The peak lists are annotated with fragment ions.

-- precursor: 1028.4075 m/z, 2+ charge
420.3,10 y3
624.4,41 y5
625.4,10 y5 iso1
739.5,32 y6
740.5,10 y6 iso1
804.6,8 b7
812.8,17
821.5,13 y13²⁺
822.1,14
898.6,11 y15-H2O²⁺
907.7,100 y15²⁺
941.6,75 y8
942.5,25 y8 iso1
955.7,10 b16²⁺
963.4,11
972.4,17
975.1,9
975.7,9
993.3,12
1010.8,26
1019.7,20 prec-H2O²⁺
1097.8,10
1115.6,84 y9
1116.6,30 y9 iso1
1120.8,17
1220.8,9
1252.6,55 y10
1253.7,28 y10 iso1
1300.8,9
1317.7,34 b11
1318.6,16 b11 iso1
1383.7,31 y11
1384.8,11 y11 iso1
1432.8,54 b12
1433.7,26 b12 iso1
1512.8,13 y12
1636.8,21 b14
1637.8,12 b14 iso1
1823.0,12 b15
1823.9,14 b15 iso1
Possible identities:
1. IEGDEEMHC(pam)SDDGFWSK | medium

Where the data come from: Organism of origin: Homo sapiens. The enzyme used for digestion was trypsin. Note that fragmentation was by CID. MS2 resolution: low (0.5 m/z tolerance).